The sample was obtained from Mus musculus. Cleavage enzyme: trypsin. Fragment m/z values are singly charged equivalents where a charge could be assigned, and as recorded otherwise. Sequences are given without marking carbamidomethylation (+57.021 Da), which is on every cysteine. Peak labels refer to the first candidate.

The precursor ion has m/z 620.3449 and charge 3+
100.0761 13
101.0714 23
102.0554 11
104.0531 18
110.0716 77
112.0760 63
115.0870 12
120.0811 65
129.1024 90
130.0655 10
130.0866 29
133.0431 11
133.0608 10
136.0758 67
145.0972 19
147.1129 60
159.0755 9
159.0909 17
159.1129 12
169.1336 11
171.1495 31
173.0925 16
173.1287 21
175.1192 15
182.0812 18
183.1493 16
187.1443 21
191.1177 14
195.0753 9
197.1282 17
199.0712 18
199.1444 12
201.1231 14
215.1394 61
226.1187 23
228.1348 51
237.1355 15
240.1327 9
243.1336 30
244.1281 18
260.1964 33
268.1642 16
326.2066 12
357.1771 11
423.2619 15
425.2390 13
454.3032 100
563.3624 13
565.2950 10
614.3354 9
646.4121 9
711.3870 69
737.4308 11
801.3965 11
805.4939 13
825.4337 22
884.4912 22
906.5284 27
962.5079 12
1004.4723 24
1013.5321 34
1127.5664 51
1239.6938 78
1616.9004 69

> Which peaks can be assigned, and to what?
ion	m/z
y1	147.1129
y2	260.1964
y4	454.3032
y5	614.3354
y6	711.3870
y7	825.4337
y14	1616.9004
b2	243.1336
b7	805.4939
b8	906.5284
y1-H2O	129.1024
y1-NH3	130.0866
b4-NH3²⁺	240.1327
a2	215.1394
Q immonium	101.0714
E immonium	102.0554
C(cam) immonium	133.0431

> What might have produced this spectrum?
IEPRVPITQNPCPPLK
Posterior probability: 0.99
Alternative assignments: nothing close

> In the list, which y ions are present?
y1, y2, y4, y5, y6, y7 and y14.

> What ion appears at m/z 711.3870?
m/z: 711.3870 | Ion: y6 | Description: the last 6 residues (PCPPLK), charge 1+

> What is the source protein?
Ig-like domain-containing protein (Q9D8L4), residues 235 to 250 (other genes whose proteins hold it: 3).

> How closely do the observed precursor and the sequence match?
Error in ppm: -0.3 (calculated m/z 620.3451).